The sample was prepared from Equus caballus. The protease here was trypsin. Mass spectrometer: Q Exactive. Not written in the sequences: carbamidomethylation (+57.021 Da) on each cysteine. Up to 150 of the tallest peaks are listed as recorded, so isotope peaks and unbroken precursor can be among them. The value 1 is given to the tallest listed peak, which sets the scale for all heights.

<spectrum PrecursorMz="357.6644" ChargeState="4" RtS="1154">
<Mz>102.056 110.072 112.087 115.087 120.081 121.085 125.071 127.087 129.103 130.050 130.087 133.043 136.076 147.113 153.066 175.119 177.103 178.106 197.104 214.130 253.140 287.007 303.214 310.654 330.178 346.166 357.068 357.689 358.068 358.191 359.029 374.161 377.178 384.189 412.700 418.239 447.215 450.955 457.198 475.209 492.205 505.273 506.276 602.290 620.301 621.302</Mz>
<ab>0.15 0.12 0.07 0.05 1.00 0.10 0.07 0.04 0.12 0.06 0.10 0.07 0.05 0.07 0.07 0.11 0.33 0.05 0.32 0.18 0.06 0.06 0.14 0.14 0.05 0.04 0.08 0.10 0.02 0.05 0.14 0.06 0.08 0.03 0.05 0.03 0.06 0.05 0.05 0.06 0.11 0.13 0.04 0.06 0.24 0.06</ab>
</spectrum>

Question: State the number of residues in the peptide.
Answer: 12 residues.

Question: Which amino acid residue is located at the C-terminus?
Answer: K, that is, lysine.

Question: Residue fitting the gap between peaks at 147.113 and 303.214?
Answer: The residue mass of arginine (R) is 156.101, which matches the gap of 156.101.

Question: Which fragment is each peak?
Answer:
  120.081 F immonium
  197.104 b2-NH3
  620.301 y5
  214.130 b2
  102.056 E immonium
  303.214 y2
  310.654 y5++
  505.273 y4
  129.103 y1-H2O
  130.087 y1-NH3
  121.085 F immonium 13C
  133.043 C(cam) immonium
  112.087 R-NH3 immonium
  147.113 y1
  447.215 a4
  374.161 b3
  253.140 y4++
  602.290 y5-H2O
  475.209 b4
  621.302 y5 13C
  457.198 b4-H2O
  412.700 y7++
  506.276 y4 13C
  346.166 a3
  418.239 y3
  384.189 y6++

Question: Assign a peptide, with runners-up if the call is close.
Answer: GRCTEGFN[Deamidated]SDRK
Certainty: confident, 99%